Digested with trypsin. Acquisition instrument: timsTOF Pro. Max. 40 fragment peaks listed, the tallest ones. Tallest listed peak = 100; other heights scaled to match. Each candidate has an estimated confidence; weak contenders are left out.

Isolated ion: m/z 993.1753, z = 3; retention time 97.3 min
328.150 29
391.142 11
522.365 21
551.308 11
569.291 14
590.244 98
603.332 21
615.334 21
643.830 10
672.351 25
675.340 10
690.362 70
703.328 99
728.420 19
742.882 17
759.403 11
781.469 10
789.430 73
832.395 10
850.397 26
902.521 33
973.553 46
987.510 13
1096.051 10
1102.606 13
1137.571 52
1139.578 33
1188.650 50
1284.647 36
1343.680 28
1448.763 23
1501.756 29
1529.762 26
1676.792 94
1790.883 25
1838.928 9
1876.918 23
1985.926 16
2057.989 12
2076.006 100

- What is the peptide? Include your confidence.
  VPILVGTTNDEFGWM[Oxidation]LSQALVSEDVLK
Confidence: 0.99

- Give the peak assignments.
  - internal-GWM[Oxidation], 391.142
- b5, 522.365
- y10^2+, 551.308
- y5, 603.332
- y6-H2O, 672.351
- y6, 690.362
- b8, 781.469
- y7, 789.430
- y8, 902.521
- y9, 973.553
- prec-NH3^3+, 987.510
- b11, 1139.578
- y11, 1188.650
- b13, 1343.680
- y13, 1448.763
- a14, 1501.756
- b14, 1529.762
- b15, 1676.792
- y16, 1838.928
- b17, 1876.918
- b19-H2O, 2057.989
- b19, 2076.006

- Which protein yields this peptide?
  Carboxylic ester hydrolase (ces3, A0A6P6RBN3, Carassius auratus), residues 330 to 356.

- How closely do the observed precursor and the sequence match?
  With a calculated m/z of 993.1791, the error comes to -3.8 ppm.

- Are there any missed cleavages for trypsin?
  No missed cleavages.